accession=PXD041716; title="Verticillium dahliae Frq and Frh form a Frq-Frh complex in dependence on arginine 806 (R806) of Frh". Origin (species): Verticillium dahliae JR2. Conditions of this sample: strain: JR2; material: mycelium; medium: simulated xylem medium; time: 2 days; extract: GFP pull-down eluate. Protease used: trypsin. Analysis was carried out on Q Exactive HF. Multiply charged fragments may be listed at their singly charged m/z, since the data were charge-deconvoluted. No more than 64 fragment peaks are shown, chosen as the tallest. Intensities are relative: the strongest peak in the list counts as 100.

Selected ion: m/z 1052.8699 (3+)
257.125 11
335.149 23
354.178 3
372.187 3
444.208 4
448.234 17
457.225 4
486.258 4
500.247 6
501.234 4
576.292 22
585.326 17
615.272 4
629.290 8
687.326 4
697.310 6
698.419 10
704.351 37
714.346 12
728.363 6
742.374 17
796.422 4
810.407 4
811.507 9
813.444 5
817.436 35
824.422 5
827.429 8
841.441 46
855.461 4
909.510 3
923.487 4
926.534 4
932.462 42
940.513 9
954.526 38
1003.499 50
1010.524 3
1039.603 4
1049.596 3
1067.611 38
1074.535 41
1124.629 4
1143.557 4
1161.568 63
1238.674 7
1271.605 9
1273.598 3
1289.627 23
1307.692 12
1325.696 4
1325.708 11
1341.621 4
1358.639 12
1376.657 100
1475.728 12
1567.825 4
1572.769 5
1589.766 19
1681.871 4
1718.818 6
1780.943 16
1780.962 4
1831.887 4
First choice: (cam)-AQKDELVLLGNSLENVSQSAADIQQIC(cam)R
Match probability: 0.65
Alternative assignments: none found
Precursor neutral mass: 3155.588 Da
Interpreted peaks: b(2) (257.13), y(2) (335.15), QKD internal (372.19), NSLE internal (444.21), y(3) (448.23), KDEL internal (486.26), b(4) (500.25), QKDE internal (501.23), y(4) (576.29), b(5) (629.29), y(5)-NH3 (687.33), y(5) (704.35), b(6) (742.37), a(7) (813.44), y(6) (817.44), b(7)-NH3 (824.42), b(7) (841.44), a(8) (926.53), y(7) (932.46), b(8) (954.53), y(8) (1003.50), b(9)-H2O (1049.60), b(9) (1067.61), y(9) (1074.54), b(10) (1124.63), y(10)-H2O (1143.56), y(10) (1161.57), b(11) (1238.67), y(11)-H2O (1271.61), y(11) (1289.63), b(12)-H2O (1307.69), b(12) (1325.71), y(12)-H2O (1358.64), y(12) (1376.66), y(13) (1475.73), b(14) (1567.83), y(14) (1589.77), b(15) (1681.87), y(15) (1718.82), b(16) (1780.94), y(16) (1831.89)